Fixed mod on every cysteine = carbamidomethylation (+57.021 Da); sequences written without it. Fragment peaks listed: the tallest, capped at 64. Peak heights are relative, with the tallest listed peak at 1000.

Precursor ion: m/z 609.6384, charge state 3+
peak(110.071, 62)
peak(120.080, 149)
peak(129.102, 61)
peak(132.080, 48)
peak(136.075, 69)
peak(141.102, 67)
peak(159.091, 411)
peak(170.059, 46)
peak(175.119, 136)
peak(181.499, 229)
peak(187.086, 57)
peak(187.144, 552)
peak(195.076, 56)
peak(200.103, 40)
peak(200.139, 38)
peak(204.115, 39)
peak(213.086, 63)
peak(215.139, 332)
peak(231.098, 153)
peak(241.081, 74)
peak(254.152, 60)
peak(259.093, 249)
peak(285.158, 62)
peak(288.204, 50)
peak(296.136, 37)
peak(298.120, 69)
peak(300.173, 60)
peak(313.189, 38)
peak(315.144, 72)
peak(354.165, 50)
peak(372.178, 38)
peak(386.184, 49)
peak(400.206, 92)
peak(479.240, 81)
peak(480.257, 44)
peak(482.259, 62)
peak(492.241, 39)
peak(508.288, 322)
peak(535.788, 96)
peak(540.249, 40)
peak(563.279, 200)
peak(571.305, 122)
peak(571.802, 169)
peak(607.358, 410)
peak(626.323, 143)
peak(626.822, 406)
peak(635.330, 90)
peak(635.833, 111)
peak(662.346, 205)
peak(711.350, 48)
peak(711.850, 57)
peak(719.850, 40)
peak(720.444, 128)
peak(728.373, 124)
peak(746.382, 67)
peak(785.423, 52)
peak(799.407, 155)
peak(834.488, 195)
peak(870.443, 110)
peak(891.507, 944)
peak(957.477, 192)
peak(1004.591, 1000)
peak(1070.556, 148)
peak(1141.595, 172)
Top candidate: EELWQALSAHVAMWR 99%
Modifications: none
Formula: C83H123N23O22S
Precursor error: -0.0 ppm
Intensity explained: 42%
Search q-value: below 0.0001
Order not fixed by the main ion series: M13-W14
Fragment ions: 110.071 = imm(H), 159.091 = imm(W), 175.119 = y1, 231.098 = a2, 241.081 = b2-H2O, 259.093 = b2, 296.136 = int(SAH), 313.189 = int(QAL), 354.165 = b3-H2O, 372.178 = b3, 386.184 = int(WQA), 400.206 = y6²⁺, 479.240 = y8²⁺, 492.241 = y3, 535.788 = y9²⁺, 540.249 = b4-H2O, 563.279 = y4, 571.305 = y10²⁺, 571.802 = y10²⁺+i, 626.323 = y11-H2O²⁺, 626.822 = y11-NH3²⁺, 635.330 = y11²⁺, 635.833 = y11²⁺+i, 662.346 = y5, 719.850 = y12-NH3²⁺, 728.373 = y12²⁺, 799.407 = y6, 870.443 = b7, 957.477 = b8, 1070.556 = y9, 1141.595 = y10
Apparently also in the isolation window: TLLGNLVGYLR (2+), giving 215.139 = b2, 288.204 = y2, 508.288 = y4, 607.358 = y5, 720.444 = y6, 834.488 = y7, 891.507 = y8, 1004.591 = y9

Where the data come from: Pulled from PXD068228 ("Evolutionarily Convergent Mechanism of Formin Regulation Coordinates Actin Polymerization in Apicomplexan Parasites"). Origin (species): Toxoplasma gondii ME49. The sample: strain: ME49; extract: in-gel tryptic digest. Digestion of the proteins employed trypsin. Acquisition was done on Orbitrap Eclipse.